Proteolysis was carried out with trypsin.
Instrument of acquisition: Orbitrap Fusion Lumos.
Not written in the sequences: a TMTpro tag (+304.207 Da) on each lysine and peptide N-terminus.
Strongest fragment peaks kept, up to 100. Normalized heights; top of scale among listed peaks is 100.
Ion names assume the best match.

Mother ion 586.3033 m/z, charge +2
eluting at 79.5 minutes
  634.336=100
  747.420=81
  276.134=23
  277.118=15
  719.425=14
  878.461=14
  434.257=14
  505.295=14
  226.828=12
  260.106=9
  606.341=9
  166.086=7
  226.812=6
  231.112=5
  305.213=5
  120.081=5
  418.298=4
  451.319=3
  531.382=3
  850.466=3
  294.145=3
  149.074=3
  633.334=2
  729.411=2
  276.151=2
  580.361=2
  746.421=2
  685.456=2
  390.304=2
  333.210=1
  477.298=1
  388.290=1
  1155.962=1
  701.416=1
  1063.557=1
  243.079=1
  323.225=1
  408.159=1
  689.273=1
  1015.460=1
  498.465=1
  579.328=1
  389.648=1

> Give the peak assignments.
{"y(1) +F": 166.086, "y(2) +Q": 294.145, "b(1) +E": 434.257, "b(2) +A": 505.295, "b(3) +E": 634.336, "b(4) +L": 747.420, "b(5) +M": 878.461, "y(2)-H2O": 276.134, "y(2)-NH3": 277.118, "y(3)-NH3": 408.159, "b(4)-H2O": 729.411, "a(2)": 477.298, "a(3)": 606.341, "a(4)": 719.425, "a(5)": 850.466, "internal MQ": 260.106, "F immonium": 120.081, "whole tag": 305.213}

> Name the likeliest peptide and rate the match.
EAELMQF
Probability: 99%

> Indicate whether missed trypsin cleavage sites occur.
None present.